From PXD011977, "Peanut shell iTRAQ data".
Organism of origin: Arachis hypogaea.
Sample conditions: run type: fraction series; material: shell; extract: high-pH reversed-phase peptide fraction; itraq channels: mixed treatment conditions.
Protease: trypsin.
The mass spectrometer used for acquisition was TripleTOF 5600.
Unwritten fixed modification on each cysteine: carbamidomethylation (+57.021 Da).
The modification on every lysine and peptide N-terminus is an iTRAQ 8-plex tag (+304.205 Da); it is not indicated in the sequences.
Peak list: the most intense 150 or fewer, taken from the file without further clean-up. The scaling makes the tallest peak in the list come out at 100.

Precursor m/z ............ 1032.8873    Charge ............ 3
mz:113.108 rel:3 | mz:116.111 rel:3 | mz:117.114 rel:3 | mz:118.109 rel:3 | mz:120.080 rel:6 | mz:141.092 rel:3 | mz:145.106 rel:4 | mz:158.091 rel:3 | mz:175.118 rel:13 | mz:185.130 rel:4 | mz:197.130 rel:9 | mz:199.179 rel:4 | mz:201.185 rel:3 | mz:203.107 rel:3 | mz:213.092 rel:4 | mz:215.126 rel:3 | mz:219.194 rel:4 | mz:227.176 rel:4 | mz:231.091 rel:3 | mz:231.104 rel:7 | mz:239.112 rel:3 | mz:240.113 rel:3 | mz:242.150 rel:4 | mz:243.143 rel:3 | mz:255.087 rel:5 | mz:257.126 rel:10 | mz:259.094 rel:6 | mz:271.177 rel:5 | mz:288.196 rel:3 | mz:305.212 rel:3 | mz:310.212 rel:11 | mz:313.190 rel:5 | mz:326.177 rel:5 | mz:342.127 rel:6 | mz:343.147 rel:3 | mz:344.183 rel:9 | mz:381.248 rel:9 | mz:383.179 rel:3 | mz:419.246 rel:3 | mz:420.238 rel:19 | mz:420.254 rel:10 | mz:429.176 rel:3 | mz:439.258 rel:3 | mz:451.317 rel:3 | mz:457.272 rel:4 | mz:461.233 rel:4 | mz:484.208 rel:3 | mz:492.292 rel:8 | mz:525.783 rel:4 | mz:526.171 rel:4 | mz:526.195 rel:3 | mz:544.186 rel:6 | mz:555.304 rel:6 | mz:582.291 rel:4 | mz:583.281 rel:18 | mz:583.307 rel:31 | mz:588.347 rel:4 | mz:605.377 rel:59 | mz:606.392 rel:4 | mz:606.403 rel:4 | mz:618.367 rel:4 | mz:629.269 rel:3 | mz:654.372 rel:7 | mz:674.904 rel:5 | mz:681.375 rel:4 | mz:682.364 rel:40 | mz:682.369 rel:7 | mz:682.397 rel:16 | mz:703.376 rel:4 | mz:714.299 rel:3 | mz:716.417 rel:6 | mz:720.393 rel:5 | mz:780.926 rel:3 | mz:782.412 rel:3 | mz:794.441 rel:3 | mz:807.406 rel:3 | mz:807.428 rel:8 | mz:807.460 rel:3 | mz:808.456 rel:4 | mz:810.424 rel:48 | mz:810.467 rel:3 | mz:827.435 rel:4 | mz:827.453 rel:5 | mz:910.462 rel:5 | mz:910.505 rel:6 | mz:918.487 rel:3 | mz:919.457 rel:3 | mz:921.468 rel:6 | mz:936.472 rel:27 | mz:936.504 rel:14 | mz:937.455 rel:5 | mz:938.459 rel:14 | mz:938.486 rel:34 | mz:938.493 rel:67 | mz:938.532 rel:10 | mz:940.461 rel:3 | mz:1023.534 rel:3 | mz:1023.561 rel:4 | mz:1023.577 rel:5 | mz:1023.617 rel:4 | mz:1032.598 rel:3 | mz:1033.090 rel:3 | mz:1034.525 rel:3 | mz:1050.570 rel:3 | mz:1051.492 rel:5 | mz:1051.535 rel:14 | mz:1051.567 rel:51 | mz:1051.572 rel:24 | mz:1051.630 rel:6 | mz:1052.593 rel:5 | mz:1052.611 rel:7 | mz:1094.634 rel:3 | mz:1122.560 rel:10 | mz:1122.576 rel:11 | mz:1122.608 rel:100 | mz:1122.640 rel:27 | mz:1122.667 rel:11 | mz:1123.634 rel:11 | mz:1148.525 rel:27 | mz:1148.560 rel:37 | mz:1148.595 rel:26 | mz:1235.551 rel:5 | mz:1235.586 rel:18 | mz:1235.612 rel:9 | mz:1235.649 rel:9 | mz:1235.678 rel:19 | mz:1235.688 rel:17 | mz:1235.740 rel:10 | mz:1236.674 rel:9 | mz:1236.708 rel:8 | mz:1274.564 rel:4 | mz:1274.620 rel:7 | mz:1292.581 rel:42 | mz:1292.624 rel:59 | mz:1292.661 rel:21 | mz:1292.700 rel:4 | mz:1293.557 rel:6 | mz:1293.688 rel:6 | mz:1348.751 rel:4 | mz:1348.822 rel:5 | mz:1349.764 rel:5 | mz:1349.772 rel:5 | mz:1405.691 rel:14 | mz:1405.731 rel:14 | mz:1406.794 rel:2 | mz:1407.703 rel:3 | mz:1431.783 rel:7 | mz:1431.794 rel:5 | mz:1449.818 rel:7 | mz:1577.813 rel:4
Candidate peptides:
* DYVQQLALITELLGSPDESDLGFLR (very strong, 99%)
PTMs: only the fixed ones
Calculated monoisotopic mass: 3095.6334 Da
Mass error: +2.2 ppm
Intensity explained: 44%
Protein: Mitogen-activated protein kinase (MAPK13, A0A445E4F4)
Species: Arachis hypogaea
Measured neutral mass: 3095.640 Da
Marked peaks: [(1122.608, "b7+"), (1292.624, "y12+"), (605.377, "y5+"), (810.424, "b4+"), (1148.560, "y10+"), (938.486, "b5+"), (583.307, "b2+"), (936.472, "y8+"), (1051.572, "b6+"), (420.238, "b1+"), (1235.586, "y11+"), (1235.688, "b8+"), (1405.691, "y13+"), (175.118, "y1+"), (257.126, "internal-QQ"), (344.183, "internal-ITE"), (492.292, "y4+"), (807.428, "y7+"), (1449.818, "b10+"), (1274.620, "y12-H2O+"), (682.369, "b3+"), (654.372, "a3+"), (921.468, "b5-NH3+"), (544.186, "internal-PDESD"), (555.304, "a2+"), (342.127, "internal-PDE"), (1349.764, "b9+ M+1"), (1023.577, "a6+"), (271.177, "y2-NH3+"), (1051.492, "y9+"), (1431.794, "b10-H2O+"), (720.393, "y6+"), (703.376, "y6-NH3+"), (1348.751, "b9+"), (199.179, "internal-LI-CO"), (227.176, "internal-LI"), (242.150, "internal-QL"), (588.347, "y5-NH3+"), (305.212, "whole tag"), (117.114, "reporter ion"), (158.091, "y1-NH3+"), (919.457, "y8-NH3+"), (116.111, "reporter ion"), (118.109, "reporter ion"), (288.196, "y2+"), (113.108, "reporter ion"), (1023.534, "y19++"), (1034.525, "b6-NH3+")]